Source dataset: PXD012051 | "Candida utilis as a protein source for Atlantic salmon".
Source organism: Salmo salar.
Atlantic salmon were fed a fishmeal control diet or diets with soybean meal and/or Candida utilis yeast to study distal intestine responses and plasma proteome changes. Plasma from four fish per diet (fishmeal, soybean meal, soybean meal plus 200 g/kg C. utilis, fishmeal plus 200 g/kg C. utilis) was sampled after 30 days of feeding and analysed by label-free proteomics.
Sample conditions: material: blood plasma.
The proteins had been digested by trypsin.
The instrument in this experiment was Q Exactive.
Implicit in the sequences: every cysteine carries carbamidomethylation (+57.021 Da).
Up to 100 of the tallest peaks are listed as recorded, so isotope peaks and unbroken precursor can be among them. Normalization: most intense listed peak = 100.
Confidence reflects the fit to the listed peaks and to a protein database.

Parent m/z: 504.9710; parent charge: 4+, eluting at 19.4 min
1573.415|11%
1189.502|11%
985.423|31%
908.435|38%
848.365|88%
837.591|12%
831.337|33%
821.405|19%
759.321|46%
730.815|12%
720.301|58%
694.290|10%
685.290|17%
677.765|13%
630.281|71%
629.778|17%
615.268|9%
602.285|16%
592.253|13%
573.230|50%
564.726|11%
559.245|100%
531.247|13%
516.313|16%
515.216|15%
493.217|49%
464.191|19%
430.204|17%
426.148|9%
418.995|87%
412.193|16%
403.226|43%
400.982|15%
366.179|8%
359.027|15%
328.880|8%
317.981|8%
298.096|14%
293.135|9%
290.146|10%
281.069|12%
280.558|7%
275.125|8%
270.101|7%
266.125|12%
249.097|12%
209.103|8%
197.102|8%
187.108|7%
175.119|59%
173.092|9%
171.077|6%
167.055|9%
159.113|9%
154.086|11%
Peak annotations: 559.245 b5, 848.365 y6, 630.281 b6, 175.119 y1, 720.301 y5, 573.230 y8 2+, 493.217 y7 2+, 759.321 b7, 831.337 y6-NH3, 985.423 y7, 464.191 y3, 685.290 y10-H2O 2+, 430.204 b4, 629.778 y9 2+, 412.193 b4-H2O, 602.285 a6, 298.096 CH internal, 531.247 a5, 592.253 y4, 266.125 HQ internal, 564.726 y8-NH3 2+, 694.290 y10 2+, 197.102 b2-NH3, 270.101 CH-CO internal
Best hit: GRDTEAELCHQQQCER
Probability: 99%
Modified residues: only the fixed ones
Monoisotopic mass: 2015.8538 Da
Share of listed intensity explained: 62%
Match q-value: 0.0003
Protein match: A disintegrin and metalloproteinase with thrombospondin motifs 13 (adamts13, A0A1S3NJZ7)
Species: Salmo salar
Neutral mass: 2015.855 Da
Order not shown by the fragments: G1-T4, C14-E15